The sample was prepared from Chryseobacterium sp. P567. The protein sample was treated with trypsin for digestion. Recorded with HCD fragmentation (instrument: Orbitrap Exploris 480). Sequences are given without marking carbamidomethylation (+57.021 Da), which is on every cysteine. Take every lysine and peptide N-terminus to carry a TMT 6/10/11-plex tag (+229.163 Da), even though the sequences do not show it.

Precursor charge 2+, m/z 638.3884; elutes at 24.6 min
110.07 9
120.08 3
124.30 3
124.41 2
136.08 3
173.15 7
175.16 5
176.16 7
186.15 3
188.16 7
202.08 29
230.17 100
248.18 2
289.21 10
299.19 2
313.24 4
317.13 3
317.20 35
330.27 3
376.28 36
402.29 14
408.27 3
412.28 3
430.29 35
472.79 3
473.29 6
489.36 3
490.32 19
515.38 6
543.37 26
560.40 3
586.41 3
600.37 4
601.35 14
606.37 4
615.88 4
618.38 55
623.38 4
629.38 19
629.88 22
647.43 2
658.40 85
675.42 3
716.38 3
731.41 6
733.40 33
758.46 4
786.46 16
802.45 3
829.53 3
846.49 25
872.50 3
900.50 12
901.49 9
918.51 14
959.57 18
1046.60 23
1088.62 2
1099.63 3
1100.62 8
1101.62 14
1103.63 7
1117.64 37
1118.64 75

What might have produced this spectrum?
SLLN(+0.98)QNK
Confidence: 99%

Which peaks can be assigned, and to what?
376.28 y1; 490.32 y2; 618.38 y3; 733.40 y4; 846.49 y5; 959.57 y6; 317.20 b1; 430.29 b2; 543.37 b3; 658.40 b4; 786.46 b5; 900.50 b6; 473.29 y2-17; 600.37 y3-18; 601.35 y3-17; 716.38 y4-17; 412.28 b2-18; 289.21 a1; 402.29 a2; 515.38 a3; 758.46 a5; 872.50 a6; 629.38 precursor-18^2; 629.88 precursor-17^2; 230.17 intact tag

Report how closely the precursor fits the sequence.
That is an error of +1.8 ppm, since the calculated m/z is 638.3873.

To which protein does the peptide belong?
MotA/TolQ/ExbB proton channel family protein (EG352_12705, A0AAD0YX51, Chryseobacterium indologenes), residues 123 to 129; number of other genes with the same peptide: 3.